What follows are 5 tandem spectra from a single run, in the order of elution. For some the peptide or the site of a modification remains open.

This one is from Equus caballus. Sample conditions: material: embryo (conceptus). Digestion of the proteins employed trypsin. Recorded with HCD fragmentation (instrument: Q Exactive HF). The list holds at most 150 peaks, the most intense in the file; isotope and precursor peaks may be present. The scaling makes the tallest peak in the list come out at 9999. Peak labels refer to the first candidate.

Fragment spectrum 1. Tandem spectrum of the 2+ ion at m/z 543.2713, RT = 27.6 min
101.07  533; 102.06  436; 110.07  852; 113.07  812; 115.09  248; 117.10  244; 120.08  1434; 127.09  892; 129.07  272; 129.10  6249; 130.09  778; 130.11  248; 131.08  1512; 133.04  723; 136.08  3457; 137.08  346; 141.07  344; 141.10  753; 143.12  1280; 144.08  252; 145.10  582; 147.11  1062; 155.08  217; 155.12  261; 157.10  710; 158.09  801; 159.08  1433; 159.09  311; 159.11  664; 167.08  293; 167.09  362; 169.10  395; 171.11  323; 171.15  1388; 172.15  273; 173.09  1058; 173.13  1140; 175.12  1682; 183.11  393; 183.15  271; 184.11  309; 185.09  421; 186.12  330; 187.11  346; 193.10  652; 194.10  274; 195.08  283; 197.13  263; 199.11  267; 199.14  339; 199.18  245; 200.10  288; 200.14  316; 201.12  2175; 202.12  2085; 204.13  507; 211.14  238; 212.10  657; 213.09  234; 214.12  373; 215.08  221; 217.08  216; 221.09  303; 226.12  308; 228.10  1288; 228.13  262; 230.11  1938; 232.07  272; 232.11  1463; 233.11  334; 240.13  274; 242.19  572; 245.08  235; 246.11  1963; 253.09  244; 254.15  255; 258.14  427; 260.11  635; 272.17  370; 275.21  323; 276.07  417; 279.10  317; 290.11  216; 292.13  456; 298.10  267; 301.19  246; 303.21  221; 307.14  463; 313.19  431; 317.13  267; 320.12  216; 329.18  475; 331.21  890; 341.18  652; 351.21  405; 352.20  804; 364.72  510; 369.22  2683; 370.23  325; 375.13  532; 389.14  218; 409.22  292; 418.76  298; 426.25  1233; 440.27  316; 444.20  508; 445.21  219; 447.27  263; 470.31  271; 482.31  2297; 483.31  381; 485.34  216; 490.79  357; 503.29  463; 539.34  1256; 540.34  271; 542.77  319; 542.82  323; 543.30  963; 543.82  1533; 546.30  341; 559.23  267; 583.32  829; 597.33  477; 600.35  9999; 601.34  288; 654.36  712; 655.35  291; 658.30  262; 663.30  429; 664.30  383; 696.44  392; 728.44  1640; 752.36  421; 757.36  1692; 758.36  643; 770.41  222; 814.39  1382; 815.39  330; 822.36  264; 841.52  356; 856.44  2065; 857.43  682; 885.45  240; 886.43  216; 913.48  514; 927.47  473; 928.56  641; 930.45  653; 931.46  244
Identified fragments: 175.12: y1; 369.22: y3; 482.31: y4; 597.33: y5; 757.36: y6; 856.44: y7; 927.47: y8; 159.08: b1; 230.11: b2; 329.18: b3; 158.09: y1-NH3; 351.21: y3-H2O; 352.20: y3-NH3; 212.10: b2-H2O; 131.08: a1; 202.12: a2; 301.19: a3; 375.13: internal VC[Carbamidomethyl]D; 133.04: imm(C(cam)); 370.23: y3 isotope; 483.31: y4 isotope; 758.36: y6 isotope; 857.43: y7 isotope
Candidate peptides:
1. [Carbamidomethyl]-TAVC[Carbamidomethyl]DIPPR	high
PTMs: carbamidomethylation on the N-terminus and carbamidomethylation on C4
Formula: C45H76N14O15S
Theoretical neutral mass: 1084.5335 Da
Mass error: -5.0 ppm

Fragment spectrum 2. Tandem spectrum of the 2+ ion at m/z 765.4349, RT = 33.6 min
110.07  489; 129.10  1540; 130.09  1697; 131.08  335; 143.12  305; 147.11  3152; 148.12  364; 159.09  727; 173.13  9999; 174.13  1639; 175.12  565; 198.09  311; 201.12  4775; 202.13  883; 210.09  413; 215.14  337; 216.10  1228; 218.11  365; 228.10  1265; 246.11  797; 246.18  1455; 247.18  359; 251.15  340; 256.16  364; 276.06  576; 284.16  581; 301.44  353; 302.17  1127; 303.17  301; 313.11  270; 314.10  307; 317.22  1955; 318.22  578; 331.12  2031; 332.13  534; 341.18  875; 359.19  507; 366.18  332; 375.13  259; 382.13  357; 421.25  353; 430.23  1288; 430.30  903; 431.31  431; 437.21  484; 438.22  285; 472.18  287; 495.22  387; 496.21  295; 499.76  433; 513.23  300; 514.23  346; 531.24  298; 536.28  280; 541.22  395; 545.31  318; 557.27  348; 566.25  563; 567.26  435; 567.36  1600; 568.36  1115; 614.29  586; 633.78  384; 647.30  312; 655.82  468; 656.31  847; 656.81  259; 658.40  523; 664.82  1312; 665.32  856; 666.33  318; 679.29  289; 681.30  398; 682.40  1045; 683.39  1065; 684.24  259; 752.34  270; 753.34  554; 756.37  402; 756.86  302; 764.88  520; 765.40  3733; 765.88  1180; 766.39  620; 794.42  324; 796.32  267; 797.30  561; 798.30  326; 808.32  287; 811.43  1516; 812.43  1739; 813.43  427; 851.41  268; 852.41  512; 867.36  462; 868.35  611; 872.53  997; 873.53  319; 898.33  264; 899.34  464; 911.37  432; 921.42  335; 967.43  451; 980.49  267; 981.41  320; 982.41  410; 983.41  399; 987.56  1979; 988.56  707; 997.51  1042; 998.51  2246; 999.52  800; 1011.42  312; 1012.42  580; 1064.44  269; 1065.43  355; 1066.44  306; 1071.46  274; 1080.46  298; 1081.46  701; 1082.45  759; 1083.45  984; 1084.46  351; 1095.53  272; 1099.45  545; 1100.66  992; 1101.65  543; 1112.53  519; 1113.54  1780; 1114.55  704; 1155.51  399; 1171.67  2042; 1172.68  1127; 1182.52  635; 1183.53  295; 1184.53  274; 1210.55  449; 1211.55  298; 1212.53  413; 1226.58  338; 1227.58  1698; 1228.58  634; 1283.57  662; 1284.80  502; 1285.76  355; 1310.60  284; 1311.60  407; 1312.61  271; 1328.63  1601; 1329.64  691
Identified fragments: 175.12: y1; 545.31: y4; 658.40: y5; 872.53: y7; 987.56: y8; 1171.67: y10; 246.11: b2; 359.19: b3; 430.23: b4; 228.10: b2-H2O; 341.18: b3-H2O; 131.08: a1; 218.11: a2; 873.53: y7 isotope; 988.56: y8 isotope; 1172.68: y10 isotope
Candidate peptides:
1. [Carbamidomethyl]-TSIAIDTIINQKR	low

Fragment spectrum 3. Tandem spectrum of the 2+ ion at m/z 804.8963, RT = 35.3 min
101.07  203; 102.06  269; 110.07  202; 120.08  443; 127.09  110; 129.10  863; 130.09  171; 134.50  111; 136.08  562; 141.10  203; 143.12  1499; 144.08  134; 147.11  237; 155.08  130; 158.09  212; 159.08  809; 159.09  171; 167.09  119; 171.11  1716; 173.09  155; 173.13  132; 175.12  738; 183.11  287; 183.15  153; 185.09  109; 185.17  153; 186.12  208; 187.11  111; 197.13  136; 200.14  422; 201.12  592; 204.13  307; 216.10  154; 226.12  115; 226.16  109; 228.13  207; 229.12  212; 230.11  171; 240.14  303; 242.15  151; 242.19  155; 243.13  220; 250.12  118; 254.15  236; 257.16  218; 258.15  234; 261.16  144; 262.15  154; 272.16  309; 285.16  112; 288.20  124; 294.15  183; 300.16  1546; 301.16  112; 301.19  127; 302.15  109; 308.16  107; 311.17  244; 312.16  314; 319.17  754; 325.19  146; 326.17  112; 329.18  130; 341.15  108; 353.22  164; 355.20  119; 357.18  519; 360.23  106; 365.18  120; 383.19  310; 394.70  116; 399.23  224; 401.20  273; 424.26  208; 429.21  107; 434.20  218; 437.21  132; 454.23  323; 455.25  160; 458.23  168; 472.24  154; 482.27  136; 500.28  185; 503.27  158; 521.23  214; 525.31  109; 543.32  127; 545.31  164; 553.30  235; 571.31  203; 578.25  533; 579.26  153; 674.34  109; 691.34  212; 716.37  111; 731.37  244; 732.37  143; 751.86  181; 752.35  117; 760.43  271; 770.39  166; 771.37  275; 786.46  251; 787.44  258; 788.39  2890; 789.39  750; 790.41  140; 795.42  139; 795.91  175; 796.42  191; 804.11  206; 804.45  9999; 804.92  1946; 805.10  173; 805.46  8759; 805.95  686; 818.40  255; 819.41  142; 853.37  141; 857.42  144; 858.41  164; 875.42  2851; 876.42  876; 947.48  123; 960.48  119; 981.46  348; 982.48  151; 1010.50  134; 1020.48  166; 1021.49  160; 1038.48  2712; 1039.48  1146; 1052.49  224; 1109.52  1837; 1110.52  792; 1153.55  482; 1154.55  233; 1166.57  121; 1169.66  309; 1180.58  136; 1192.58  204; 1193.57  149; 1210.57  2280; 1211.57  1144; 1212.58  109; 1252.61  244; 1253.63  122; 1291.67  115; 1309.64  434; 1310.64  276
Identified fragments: 175.12: y1; 434.20: y3; 521.23: y4; 578.25: y5; 691.34: y6; 788.39: y7; 394.70: y7(2+); 875.42: y8; 1038.48: y9; 1109.52: y10; 1210.57: y11; 1309.64: y12; 171.11: b2; 300.16: b3; 399.23: b4; 571.31: b6; 158.09: y1-NH3; 771.37: y7-NH3; 429.21: y8-H2O(2+); 1020.48: y9-H2O; 482.27: b5-H2O; 143.12: a2; 155.08: internal TA-H2O; 173.09: internal TA; 173.13: internal VT-CO; 183.11: internal VT-H2O; 185.09: internal SP; 201.12: internal VT; 229.12: internal EV; 240.14: internal LGS-H2O; 243.13: internal LE; 258.15: internal LGS; 401.20: internal EVTA; 102.06: imm(E); 136.08: imm(Y); 301.16: b3 isotope; 579.26: y5 isotope; 789.39: y7 isotope; 876.42: y8 isotope; 1021.49: y9-H2O isotope; 1039.48: y9 isotope; 1110.52: y10 isotope; 1211.57: y11 isotope; 1212.58: y11 2nd isotope; 1310.64: y12 isotope
Candidate peptides:
1. GLEVTAYSPLGSSD[Carbamidomethyl]R	moderate

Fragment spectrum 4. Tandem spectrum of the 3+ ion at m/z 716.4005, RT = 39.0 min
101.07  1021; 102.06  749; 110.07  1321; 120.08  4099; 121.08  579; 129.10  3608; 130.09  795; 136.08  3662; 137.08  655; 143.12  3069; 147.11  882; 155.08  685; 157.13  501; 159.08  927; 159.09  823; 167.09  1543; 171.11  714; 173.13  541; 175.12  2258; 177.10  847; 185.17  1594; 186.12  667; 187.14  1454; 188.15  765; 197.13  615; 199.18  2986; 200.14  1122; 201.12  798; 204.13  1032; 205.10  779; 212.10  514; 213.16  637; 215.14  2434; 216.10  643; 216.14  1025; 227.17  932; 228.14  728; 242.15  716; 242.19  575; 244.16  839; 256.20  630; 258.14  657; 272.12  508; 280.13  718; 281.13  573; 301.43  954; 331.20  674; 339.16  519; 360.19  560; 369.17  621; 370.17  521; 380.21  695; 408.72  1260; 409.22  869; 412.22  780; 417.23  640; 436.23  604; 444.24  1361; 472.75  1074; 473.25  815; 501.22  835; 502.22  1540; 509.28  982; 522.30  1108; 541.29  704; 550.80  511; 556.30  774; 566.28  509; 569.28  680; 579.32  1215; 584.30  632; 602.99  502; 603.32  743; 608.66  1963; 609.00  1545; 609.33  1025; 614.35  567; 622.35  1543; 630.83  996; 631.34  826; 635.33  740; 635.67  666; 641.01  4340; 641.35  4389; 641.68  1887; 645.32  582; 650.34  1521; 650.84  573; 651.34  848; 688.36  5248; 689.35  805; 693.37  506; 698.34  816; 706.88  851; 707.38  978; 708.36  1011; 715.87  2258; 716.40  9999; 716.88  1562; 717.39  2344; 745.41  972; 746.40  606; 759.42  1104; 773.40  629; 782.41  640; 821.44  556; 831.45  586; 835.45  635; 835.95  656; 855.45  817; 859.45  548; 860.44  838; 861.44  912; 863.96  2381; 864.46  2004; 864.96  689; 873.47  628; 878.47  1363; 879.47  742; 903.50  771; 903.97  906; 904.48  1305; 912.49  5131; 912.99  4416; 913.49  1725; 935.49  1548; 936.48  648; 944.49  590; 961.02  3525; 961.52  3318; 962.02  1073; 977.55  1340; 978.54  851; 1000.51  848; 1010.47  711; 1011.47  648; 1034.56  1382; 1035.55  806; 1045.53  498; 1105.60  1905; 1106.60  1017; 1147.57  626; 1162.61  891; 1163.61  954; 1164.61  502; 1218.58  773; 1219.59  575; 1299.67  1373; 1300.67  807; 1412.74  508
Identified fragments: 175.12: y1; 522.30: y4; 708.36: y5; 821.44: y6; 935.49: y7; 1034.56: y8; 1162.61: y9; 1299.67: y10; 650.34: y10(2+); 1412.74: y11; 706.88: y11(2+); 835.45: y14(2+); 863.96: y15(2+); 912.49: y16(2+); 608.66: y16(3+); 961.02: y17(2+); 641.01: y17(3+); 227.17: b2; 622.35: b7; 509.28: y8-NH3(2+); 855.45: y15-NH3(2+); 903.50: y16-H2O(2+); 903.97: y16-NH3(2+); 978.54: b18-NH3(2+); 199.18: a2; 716.40: precursor(3+); 258.14: internal SGI; 339.16: internal PPGS; 412.22: internal PGSGI; 101.07: imm(Q); 110.07: imm(H); 136.08: imm(Y); 137.08: imm(Y) isotope; 609.00: y16(3+) isotope; 609.33: y16(3+) 2nd isotope; 641.35: y17(3+) isotope; 641.68: y17(3+) 2nd isotope; 650.84: y10(2+) isotope; 651.34: y10(2+) 2nd isotope; 707.38: y11(2+) isotope; 835.95: y14(2+) isotope; 864.46: y15(2+) isotope; 864.96: y15(2+) 2nd isotope; 904.48: y16-NH3(2+) isotope; 912.99: y16(2+) isotope; 913.49: y16(2+) 2nd isotope; 961.52: y17(2+) isotope; 962.02: y17(2+) 2nd isotope; 1163.61: y9 isotope; 1164.61: y9 2nd isotope; 1300.67: y10 isotope
Candidate peptides:
1. IIPPGSGIIHQVNLE[Carbamidomethyl]YLAR	moderate
2. IIPPGSGIIH[Carbamidomethyl]QVNLEYLAR	very low

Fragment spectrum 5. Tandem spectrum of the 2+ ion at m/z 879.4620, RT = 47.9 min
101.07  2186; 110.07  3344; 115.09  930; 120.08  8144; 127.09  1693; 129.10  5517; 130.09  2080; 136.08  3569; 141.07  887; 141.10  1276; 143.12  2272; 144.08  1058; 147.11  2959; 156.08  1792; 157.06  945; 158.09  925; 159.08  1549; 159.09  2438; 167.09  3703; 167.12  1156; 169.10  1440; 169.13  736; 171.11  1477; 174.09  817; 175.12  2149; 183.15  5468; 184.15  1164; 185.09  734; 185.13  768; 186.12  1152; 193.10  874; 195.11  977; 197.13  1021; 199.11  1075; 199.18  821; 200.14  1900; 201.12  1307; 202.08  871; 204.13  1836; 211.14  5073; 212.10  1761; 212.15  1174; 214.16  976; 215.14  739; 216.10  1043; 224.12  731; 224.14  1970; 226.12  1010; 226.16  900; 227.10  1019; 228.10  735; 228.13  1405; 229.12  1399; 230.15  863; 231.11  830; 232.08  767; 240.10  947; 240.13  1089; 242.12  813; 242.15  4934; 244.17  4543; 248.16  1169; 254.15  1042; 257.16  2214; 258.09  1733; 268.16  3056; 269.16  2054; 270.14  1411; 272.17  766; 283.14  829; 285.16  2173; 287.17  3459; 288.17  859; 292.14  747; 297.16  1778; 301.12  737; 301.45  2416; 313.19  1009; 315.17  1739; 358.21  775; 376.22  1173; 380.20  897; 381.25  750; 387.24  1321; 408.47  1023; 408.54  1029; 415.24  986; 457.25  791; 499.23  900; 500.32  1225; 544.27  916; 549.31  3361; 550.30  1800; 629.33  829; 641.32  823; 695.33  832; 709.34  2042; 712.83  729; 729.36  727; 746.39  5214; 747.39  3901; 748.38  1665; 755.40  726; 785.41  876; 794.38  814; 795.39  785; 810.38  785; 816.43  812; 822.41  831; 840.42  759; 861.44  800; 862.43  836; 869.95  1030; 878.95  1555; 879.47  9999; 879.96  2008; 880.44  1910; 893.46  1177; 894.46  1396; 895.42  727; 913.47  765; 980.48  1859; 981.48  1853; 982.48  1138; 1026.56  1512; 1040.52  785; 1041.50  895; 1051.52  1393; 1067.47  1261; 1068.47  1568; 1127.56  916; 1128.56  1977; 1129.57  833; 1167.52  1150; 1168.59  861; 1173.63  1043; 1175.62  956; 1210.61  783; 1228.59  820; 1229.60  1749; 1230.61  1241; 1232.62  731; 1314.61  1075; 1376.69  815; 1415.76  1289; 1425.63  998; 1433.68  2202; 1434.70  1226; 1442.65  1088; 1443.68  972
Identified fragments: 147.11: y1; 248.16: y2; 376.22: y3; 746.39: y6; 893.46: y7; 980.48: y8; 1127.56: y9; 1228.59: y10; 211.14: b2; 381.25: b4; 129.10: y1-H2O; 130.09: y1-NH3; 230.15: y2-H2O; 358.21: y3-H2O; 729.36: y6-NH3; 1210.61: y10-H2O; 183.15: a2; 869.95: precursor-NH3(2+); 268.16: internal PLG; 415.24: internal PLGF; 499.23: internal PC[Carbamidomethyl]IQ; 101.07: imm(Q); 120.08: imm(F); 184.15: a2 isotope; 212.15: b2 isotope; 747.39: y6 isotope; 894.46: y7 isotope; 1128.56: y9 isotope; 1129.57: y9 2nd isotope
Candidate peptides:
1. LPLGFTFSFPC[Carbamidomethyl]IQTK at M+2	very high
PTMs: carbamidomethylation on C11
Formula: C84H126N18O21S
Theoretical neutral mass: 1754.9066 Da
Protein match: Hexokinase-2 (HK2, A2PYL6)